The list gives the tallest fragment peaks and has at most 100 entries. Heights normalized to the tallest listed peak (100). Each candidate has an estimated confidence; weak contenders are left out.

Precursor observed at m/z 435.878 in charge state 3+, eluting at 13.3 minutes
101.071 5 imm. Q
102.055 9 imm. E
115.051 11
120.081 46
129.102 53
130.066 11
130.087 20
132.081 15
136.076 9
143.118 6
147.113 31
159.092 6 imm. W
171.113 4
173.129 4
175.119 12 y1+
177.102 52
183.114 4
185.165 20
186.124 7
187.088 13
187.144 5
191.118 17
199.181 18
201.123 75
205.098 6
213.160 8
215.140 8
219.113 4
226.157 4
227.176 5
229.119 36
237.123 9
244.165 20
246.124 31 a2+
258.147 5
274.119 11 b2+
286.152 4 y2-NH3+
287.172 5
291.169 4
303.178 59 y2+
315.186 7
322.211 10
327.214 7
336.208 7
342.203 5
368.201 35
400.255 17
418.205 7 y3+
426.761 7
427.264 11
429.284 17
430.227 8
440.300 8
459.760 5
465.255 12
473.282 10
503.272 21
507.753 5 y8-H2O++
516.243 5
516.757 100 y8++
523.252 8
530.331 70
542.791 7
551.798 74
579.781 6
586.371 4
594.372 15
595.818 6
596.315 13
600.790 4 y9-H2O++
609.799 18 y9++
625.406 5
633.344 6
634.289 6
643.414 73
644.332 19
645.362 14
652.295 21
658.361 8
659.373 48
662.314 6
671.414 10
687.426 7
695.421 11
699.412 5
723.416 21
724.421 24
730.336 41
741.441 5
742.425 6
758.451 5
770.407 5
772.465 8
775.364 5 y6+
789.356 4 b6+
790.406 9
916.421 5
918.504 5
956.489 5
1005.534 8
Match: SWTREEVDQR
Confidence in the match: 99%
Modifications: none | Chemical formula: C54H84N18O20 | Monoisotopic mass: 1304.6109 Da | Cleavages seen: 7 of 9 | Source protein: Glutamate dehydrogenase (Celly_1066, F0REU0) | Organism: Cellulophaga lytica | Observed mass: 1304.612 Da | Cleavage: one end was not made by the enzyme

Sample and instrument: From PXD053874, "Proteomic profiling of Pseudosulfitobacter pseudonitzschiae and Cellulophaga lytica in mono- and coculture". The study covers Cellulophaga lytica and Pseudosulfitobacter pseudonitzschiae. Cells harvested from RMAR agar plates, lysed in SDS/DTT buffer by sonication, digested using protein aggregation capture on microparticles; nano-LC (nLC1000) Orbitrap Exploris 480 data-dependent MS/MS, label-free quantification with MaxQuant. Sample conditions: material: cells from agar colonies; medium: RMAR agar (1.2% agar). Protease used: trypsin. Data were collected with HCD fragmentation on Orbitrap Exploris 480.